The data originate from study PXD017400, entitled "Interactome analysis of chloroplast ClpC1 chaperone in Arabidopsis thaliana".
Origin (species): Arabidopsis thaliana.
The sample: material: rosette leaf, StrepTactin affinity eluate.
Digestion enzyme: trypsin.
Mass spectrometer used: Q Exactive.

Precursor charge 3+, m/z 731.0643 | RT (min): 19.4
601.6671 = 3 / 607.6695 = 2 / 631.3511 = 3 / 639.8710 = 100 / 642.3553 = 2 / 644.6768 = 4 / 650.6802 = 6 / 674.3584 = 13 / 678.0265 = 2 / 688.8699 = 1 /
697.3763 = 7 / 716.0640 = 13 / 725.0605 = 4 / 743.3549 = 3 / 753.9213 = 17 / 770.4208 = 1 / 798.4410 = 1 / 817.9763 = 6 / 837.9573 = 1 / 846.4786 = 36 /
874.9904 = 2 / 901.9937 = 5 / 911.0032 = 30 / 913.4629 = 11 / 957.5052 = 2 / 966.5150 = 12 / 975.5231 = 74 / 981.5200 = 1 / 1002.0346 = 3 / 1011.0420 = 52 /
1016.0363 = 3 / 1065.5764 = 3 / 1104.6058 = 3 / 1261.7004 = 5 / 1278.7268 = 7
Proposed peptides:
#1 (+57.02)-LAEEGKLDPVVGRQPQIER (prob. 85%)
#2 another sequence or form (prob. 15%)
Mods: carbamidomethylation on the N-terminus
Molecular formula: C94H159N29O31
Share of listed intensity explained: 89%
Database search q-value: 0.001
Observed mass: 2190.171 Da
Order taken from the database: P9-R13, P15-R19
Matched peaks: 642.3553 y5; 770.4208 y6; 1278.7268 y11; 639.8710 y11^2; 697.3763 y12^2; 753.9213 y13^2; 817.9763 y14^2; 846.4786 y15^2; 911.0032 y16^2; 607.6695 y16^3; 975.5231 y17^2; 650.6802 y17^3; 1011.0420 y18^2; 798.4410 b7; 913.4629 b8; 966.5150 y8-NH3; 1065.5764 y9-NH3; 1261.7004 y11-NH3; 631.3511 y11-NH3^2; 688.8699 y12-NH3^2; 837.9573 y15-NH3^2; 901.9937 y16-H2O^2; 1002.0346 y18-H2O^2; 725.0605 parent-H2O^3